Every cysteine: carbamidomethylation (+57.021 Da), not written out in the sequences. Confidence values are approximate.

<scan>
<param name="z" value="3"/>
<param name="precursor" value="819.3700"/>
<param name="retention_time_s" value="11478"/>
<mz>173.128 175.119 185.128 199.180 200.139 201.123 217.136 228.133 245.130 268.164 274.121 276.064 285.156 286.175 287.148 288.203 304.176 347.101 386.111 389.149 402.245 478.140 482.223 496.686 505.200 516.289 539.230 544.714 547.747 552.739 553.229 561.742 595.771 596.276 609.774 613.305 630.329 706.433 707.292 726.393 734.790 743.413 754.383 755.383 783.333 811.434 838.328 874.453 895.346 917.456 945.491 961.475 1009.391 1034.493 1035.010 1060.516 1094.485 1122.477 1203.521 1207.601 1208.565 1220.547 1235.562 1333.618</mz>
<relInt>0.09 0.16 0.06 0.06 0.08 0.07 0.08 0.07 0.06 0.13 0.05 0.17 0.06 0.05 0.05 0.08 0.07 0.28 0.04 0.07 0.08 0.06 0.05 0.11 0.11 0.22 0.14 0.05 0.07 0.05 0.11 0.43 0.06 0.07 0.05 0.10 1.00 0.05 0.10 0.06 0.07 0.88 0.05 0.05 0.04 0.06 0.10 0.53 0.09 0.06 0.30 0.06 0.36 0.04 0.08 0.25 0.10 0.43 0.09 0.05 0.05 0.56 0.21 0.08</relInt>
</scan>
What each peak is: y1 at 175.119 | internal NL-28 at 200.139 | internal MI-28 at 217.136 | internal NL at 228.133 | internal MI at 245.130 | internal IC at 274.121 | internal CD at 276.064 | internal GNL at 285.156 | b2-17 at 287.148 | y2 at 288.203 | b2 at 304.176 | internal CDA at 347.101 | internal ICD at 389.149 | y3 at 402.245 | internal CDAM at 478.140 | b8-17(2+) at 496.686 | b8(2+) at 505.200 | y4 at 516.289 | b9-18(2+) at 552.739 | b9-17(2+) at 553.229 | b9(2+) at 561.742 | b10-17(2+) at 609.774 | y5-17 at 613.305 | y5 at 630.329 | b5 at 707.292 | y6-17 at 726.393 | y6 at 743.413 | b6 at 838.328 | y7 at 874.453 | b7 at 895.346 | y8 at 945.491 | b8 at 1009.391 | y9 at 1060.516 | a9 at 1094.485 | b9 at 1122.477 | y10-17 at 1203.521 | y10 at 1220.547 | b10 at 1235.562 | y11 at 1333.618
Candidates:
- FRECNMGNLICDAMINNNLR picked at isotope +1: highly likely
PTMs: only the fixed ones | Molecular formula: C99H163N33O32S4 | Theoretical neutral mass: 2454.1025 Da | Intensity explained: 83% | Backbone bonds with an ion: 16 of 19 | Protein: 5'-nucleotidase (NT5E, P21589) | Position in protein: 355-374 | Taxon: Homo sapiens | Neutral mass: 2455.088 Da (M+1 peak) | Stretches of unproven order: F1-R2, E3-N5

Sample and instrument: The sample analysed here came from Homo sapiens. Precursor fragmentation: HCD.